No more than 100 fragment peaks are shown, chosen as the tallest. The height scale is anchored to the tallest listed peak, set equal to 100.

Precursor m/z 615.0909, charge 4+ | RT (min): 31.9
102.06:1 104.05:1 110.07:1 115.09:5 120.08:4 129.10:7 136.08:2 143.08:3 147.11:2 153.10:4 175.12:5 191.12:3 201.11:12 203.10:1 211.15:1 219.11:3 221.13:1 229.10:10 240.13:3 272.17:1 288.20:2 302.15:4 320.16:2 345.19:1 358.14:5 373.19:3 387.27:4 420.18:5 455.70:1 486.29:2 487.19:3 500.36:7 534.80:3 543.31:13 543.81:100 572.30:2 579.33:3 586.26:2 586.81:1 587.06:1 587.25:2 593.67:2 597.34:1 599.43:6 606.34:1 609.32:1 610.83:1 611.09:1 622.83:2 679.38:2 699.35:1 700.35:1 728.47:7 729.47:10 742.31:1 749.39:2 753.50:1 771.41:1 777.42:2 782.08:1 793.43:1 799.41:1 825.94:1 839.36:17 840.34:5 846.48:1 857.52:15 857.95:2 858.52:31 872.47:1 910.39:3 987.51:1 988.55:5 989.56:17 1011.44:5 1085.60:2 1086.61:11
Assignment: KQEELLREFALLDEEKPLEK (strong, 90%)
Theoretical neutral mass: 2456.3163 Da
Precursor error: +7.4 ppm
Intensity explained: 8%
Bonds covered: 7 of 19
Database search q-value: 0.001
Organism: Nitratidesulfovibrio vulgaris
Order not fixed by the main ion series: K1-A10, E15-K16, P17-E19
Ion assignments:
147.11: y1
486.29: y4
872.47: y7
987.51: y8
622.83: b10^2
679.38: b11^2
793.43: b13^2
857.95: b14^2
572.30: b14^3
129.10: y1-H2O
240.13: b2-NH3
610.83: precursor-NH3^4
102.06: imm. E
120.08: imm. F

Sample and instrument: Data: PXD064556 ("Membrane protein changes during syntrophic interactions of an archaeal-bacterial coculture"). The study covers Nitratidesulfovibrio vulgaris str. Hildenborough and Methanococcus maripaludis S2. Recorded for this sample: material: whole cells; medium: CCMA medium, anaerobic, 37 °C; time: stationary phase. Cleavage enzyme: trypsin. Acquired on Orbitrap Exploris 480 with HCD.